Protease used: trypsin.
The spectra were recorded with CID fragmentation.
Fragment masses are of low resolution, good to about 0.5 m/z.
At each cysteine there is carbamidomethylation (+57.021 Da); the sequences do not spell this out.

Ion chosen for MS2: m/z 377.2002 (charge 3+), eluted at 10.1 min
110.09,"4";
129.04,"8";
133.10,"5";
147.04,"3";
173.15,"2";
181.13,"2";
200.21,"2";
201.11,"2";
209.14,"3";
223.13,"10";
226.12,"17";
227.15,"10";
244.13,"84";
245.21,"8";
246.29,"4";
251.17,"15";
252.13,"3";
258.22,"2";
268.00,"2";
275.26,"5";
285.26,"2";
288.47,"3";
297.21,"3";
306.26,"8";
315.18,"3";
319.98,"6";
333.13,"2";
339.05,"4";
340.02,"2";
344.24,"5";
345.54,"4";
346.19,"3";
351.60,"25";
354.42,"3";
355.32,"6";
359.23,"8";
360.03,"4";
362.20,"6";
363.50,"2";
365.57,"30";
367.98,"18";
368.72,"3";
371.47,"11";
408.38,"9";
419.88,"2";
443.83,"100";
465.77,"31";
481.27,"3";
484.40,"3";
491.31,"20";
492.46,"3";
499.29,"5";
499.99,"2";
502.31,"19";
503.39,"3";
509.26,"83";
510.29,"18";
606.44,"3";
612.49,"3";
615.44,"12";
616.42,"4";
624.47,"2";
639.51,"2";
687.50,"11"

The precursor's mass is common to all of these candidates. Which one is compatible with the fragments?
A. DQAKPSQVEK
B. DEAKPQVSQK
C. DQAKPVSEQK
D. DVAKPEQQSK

Answer: C, DQAKPVSEQK.

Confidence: 99%
Fragment ions: 147.04: y1 +K, 275.26: y2 +Q, 491.31: y4 +SE, 687.50: y6 +PV, 344.24: y6²⁺, 408.38: y7²⁺ +K, 443.83: y8²⁺ +A, 244.13: b2 +DQ, 315.18: b3 +A, 226.12: b2-H2O, 297.21: b3-H2O, 371.47: p-H2O³⁺